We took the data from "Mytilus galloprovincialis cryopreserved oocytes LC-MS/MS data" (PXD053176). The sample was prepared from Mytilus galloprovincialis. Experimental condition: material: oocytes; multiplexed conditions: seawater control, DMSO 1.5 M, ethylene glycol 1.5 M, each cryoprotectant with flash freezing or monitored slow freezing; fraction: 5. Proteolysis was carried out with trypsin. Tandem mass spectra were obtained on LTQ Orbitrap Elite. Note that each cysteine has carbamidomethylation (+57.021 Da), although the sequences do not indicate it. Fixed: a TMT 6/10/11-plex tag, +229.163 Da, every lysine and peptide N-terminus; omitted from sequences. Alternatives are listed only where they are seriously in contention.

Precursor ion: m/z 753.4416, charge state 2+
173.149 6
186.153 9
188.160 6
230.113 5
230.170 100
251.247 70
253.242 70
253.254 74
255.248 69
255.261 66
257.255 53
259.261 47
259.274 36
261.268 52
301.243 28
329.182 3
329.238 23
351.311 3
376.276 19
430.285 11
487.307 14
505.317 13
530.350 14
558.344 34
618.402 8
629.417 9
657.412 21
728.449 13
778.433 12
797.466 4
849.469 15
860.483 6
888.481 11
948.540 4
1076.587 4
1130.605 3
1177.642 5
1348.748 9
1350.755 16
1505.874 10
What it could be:
1. VTGAVACLEK	99%
Mods: only the fixed ones; Chemical formula: C60[13C]8H118N14[15N]2O19S; Calculated mass: 1504.8689 Da; Error: -0.2 ppm; Explained intensity: 39%; Cleavages seen: 9 of 9; Order taken from the database: none
Fragment annotation:
ion	m/z
y1	376.276
y2	505.317
y3	618.402
y4	778.433
y5	849.469
y6	948.540
y8	1076.587
y9	1177.642
b1	329.238
b2	430.285
b3	487.307
b4	558.344
b5	657.412
b6	728.449
b7	888.481
b9	1130.605
a1	301.243
a4	530.350
a5	629.417
a7	860.483
prec	1505.874
int. TGA	230.113
int. TGAV	329.182
whole tag	230.170